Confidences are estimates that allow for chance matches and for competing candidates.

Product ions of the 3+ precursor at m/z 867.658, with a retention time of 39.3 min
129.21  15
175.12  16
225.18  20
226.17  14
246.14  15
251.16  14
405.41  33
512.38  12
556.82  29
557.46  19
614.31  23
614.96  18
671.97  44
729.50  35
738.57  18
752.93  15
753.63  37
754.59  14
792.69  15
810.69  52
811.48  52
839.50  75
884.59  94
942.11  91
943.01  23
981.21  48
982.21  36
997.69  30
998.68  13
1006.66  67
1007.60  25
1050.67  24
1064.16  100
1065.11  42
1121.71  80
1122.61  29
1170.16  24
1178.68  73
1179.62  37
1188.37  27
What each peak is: y1 at 175.12; b3 at 246.14; y8²⁺ at 405.41; y11²⁺ at 556.82; y12²⁺ at 614.31; y13²⁺ at 671.97; y14²⁺ at 729.50; b14²⁺ or y15²⁺ at 810.69; b15²⁺ at 839.50; y16²⁺ at 884.59; y17²⁺ at 942.11; b9 or y10 at 981.21; y18²⁺ at 1006.66; y19²⁺ at 1064.16; y20²⁺ at 1121.71; y21²⁺ at 1178.68
Rank 1: GGMNDDEDFYDDDMGDGGGGSYRR
Confidence: 99%
Chemical formula: C103H145N31O45S2
Calculated mass: 2599.9452 Da
Matched intensity: 60%
Backbone bonds with an ion: 13 of 23
Observed mass: 2599.952 Da

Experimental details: The sample is from Mus musculus. Sample details: strain: TX1072 female embryonic stem cell line or derived clone; material: embryonic stem cell nuclear extract; extract: anti-FLAG immunoprecipitation, on-bead digest. The proteins underwent trypsin digestion. Instrument and fragmentation method: Orbitrap Fusion, HCD. Fragment masses are of low resolution, good to about 0.5 m/z.